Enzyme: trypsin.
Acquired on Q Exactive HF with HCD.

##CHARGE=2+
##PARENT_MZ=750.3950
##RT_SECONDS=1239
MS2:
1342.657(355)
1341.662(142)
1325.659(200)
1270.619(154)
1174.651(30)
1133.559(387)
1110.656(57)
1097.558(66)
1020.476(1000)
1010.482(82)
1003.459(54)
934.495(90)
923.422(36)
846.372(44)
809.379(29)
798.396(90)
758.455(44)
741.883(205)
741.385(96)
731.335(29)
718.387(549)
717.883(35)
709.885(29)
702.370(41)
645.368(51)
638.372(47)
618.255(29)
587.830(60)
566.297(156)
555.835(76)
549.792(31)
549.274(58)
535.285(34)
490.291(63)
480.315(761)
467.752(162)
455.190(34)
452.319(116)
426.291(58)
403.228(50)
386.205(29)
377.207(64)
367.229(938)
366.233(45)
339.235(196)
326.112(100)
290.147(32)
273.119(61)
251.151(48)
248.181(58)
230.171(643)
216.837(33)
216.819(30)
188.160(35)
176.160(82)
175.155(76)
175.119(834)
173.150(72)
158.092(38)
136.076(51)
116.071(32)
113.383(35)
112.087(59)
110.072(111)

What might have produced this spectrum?
1. [TMT6plex]-HLPNNEYIDR, probability 0.99

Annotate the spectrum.
y8 1020.476, b1 367.229, y1 175.119, b2 480.315, whole tag 230.171, y9 1133.559, p-17^2 741.883, b9 1325.659, a1 339.235, b6^2 467.752, y4 566.297, a2 452.319, Imm-H 110.072, p-18^2 741.385, b6 934.495, b7 1097.558, y2-17 273.119, Imm-R-17 112.087, Imm-Y 136.076, y3 403.228, y1-17 158.092, y7 923.422, internal-PNNE 455.190, y2 290.147, internal-PNNEYI 731.335, y3-17 386.205, internal-PNNEY 618.255, y6 809.379

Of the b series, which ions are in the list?
b1, b2, b6, b7 and b9.

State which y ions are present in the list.
y1, y2, y3, y4, y6, y7, y8 and y9.

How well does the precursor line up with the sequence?
The error is +1.5 ppm, given a calculated m/z of 750.3938.

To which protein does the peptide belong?
Arginine--tRNA ligase, cytoplasmic (Rars1, P40329), residues 144 to 153.